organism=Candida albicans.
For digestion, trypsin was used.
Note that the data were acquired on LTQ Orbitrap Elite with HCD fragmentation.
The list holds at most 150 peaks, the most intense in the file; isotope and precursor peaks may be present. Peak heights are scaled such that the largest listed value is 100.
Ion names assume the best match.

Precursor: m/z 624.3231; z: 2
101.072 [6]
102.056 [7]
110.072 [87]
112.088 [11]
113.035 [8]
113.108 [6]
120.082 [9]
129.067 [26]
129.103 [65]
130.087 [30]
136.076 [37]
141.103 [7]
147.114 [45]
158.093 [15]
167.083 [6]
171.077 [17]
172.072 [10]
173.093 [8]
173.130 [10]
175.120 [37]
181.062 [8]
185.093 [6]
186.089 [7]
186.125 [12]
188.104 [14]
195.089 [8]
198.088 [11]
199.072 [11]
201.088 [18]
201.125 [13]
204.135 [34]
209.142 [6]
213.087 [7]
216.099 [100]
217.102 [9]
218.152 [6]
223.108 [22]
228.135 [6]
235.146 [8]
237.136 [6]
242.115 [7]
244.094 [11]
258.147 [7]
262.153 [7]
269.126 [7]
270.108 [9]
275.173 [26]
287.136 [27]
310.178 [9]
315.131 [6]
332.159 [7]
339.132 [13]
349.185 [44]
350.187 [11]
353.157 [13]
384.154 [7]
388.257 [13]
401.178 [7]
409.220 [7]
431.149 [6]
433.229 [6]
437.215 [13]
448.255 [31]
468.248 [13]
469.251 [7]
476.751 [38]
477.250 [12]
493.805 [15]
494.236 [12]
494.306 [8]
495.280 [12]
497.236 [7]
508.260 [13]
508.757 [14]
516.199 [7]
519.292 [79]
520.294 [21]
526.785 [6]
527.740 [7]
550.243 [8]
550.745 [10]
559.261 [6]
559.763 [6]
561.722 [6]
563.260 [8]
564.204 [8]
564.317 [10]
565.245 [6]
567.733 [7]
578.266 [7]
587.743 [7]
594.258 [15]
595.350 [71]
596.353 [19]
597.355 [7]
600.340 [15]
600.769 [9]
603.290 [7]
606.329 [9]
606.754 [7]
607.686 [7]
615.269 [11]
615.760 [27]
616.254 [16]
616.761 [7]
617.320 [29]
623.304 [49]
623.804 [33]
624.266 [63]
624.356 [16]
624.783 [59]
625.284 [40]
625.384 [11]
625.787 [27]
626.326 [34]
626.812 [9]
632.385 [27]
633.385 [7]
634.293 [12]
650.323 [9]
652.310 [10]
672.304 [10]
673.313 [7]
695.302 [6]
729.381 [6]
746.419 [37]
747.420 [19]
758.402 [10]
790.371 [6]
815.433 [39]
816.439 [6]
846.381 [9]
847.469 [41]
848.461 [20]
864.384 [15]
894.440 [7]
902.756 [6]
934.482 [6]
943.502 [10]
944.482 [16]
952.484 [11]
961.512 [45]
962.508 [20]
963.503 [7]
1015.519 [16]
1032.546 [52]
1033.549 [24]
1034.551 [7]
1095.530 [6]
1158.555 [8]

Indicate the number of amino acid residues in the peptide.
It has 12 residues.

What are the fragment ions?
b2 at 216.099, y5 at 519.292, y10 at 1032.546, y9 at 961.512, y3 at 349.185, y8 at 847.469, y1 at 175.120, y7 at 746.419, y4 at 448.255, b3 at 287.136, y10 isotope at 1033.549, y5 isotope at 520.294, y9 isotope at 962.508, y7 isotope at 747.420, y9-NH3 at 944.482, y10-NH3 at 1015.519, y1-NH3 at 158.093, y10-NH3++ isotope at 508.757, a2 at 188.104, y10-NH3++ at 508.260, R-NH3 immonium at 112.088, y3 isotope at 350.187, b2-NH3 at 199.072, b2-H2O at 198.088, y9-H2O at 943.502, b2 isotope at 217.102, b3-NH3 at 270.108, AVS internal at 258.147, y3-NH3 at 332.159, b3-H2O at 269.126, y2 at 262.153, b4-NH3 at 384.154, y10 2nd isotope at 1034.551, b4 at 401.178

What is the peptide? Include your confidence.
TNANTNIAVSSR (confident)

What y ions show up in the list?
y1, y2, y3, y4, y5, y7, y8, y9 and y10.

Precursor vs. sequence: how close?
Error +4.1 ppm vs. calculated m/z 624.3206.

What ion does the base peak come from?
That's b2 at m/z 216.099, in other words the first 2 residues (TN), charge 1+.